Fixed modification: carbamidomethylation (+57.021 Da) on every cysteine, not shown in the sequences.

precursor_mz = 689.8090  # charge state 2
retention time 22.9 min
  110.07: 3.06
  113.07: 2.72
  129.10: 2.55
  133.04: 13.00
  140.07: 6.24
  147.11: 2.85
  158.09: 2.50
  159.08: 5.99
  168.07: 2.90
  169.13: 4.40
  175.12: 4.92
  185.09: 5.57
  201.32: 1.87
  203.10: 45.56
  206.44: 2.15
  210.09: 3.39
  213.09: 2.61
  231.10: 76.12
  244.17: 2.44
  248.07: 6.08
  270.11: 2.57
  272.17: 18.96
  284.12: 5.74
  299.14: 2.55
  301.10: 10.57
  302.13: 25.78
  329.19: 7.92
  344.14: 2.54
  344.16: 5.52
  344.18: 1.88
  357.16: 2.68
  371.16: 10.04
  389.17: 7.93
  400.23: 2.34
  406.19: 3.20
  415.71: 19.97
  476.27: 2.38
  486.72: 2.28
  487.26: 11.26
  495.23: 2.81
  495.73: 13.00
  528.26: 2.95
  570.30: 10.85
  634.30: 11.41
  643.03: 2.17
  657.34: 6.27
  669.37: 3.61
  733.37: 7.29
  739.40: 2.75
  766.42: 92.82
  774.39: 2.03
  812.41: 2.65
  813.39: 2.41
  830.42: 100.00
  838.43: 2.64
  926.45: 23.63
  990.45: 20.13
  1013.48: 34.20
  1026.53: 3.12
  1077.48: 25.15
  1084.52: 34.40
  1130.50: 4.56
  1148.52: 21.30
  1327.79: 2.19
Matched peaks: C(cam) immonium (133.04), y1-NH3 (158.09), int AS (159.08), y1 (175.12), a2 (203.10), b2-H2O (213.09), b2 (231.10), int SC (248.07), y2 (272.17), b3-H2O (284.12), b3 (302.13), y3 (329.19), int PVM(ox) (344.16), b4-H2O (371.16), b4 (389.17), y4 (400.23), y8++ (415.71), y9-H2O++ (486.72), y5 (487.26), y9++ (495.73), y6-CH4SO (570.30), y6 (634.30), y7-CH4SO (669.37), y7 (733.37), y8-CH4SO (766.42), y8-H2O (812.41), y8-NH3 (813.39), y8 (830.42), y9-CH4SO (926.45), y9 (990.45), y10-CH4SO (1013.48), y10 (1077.48), y11-CH4SO (1084.52), y11-H2O (1130.50), y11 (1148.52)
Peptide call: TEASCPVM(ox)SAGPR - near certain
Modifications: oxidation on M8
Formula: C54H91N17O21S2
Protein: MOB kinase activator 1A (MOB1A, Q9H8S9)
Position in protein: 80-92
Measured neutral mass: 1377.603 Da

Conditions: The specimen is from Homo sapiens. Conditions of this sample: clinical group: histologically normal; time: adult; material: B cells; extract: basic reversed-phase peptide fractionation; method: basic reversed-phase fractionation, LTQ Orbitrap Elite; fraction: 20. Fragmentation by HCD.